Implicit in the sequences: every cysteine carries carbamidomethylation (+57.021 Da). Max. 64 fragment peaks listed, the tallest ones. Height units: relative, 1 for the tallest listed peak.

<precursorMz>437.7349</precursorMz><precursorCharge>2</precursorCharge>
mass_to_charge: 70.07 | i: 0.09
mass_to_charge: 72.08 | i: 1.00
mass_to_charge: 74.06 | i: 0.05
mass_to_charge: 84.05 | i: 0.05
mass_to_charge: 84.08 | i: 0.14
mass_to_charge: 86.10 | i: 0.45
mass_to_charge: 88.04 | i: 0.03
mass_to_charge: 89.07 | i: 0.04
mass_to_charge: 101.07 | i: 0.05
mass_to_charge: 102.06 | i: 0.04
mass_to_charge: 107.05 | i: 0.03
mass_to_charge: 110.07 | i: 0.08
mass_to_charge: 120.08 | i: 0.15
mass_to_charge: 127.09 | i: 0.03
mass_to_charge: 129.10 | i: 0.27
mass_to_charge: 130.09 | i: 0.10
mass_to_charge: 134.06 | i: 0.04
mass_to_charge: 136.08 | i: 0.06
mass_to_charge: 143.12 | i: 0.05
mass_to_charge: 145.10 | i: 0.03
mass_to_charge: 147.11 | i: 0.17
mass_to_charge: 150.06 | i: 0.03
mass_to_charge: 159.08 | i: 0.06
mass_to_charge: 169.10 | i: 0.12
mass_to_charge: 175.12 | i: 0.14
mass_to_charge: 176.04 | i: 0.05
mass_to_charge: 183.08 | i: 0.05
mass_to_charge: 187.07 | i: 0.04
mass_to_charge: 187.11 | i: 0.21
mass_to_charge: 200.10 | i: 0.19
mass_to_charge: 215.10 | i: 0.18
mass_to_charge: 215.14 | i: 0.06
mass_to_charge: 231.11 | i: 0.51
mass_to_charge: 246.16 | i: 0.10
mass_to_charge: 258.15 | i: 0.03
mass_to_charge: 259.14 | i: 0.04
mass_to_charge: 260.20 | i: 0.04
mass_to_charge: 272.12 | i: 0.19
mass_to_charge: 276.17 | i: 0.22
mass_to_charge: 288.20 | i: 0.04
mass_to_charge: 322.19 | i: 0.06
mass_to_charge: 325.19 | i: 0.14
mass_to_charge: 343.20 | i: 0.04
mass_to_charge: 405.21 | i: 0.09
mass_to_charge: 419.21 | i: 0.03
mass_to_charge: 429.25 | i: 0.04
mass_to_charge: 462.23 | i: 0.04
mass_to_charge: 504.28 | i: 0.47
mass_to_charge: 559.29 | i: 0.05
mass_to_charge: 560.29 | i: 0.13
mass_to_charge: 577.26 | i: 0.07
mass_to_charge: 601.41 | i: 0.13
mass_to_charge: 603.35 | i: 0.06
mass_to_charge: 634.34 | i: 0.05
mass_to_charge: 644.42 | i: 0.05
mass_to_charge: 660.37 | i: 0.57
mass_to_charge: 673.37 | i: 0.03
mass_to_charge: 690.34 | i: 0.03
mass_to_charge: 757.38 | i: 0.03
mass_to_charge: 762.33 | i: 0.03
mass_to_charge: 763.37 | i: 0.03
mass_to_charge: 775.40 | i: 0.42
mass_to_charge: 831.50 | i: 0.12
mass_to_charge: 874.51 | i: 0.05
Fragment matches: {"immonium V": 72.08, "immonium T": 74.06, "immonium E-H2O": 84.05, "immonium D": 88.04, "immonium E": 102.06, "y1": 175.12, "a2": 187.11, "b2": 215.10, "y2-NH3": 259.14, "b3": 272.12, "y2": 276.17, "y3": 405.21, "y4": 504.28, "y5": 603.35, "y6": 660.37, "y7-H2O": 757.38, "y7": 775.40}
Leading candidate: VDGVVETR
Conf.: firm
Calculated mass: 873.4556 Da
Precursor mass error: -0.4 ppm
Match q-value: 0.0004
Stretches of unproven order: none

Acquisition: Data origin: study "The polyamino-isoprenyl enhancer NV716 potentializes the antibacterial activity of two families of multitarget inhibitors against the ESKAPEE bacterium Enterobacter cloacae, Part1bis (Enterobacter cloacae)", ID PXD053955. Derived from Enterobacter cloacae. Conditions of this sample: strain: ATCC 23355; material: cell lysate; extract: streptavidin enrichment of click-labelled proteins. Peptides were produced with trypsin as the protease. Instrument = Q Exactive Plus. Charge deconvolution was applied to those fragments whose charge was readable.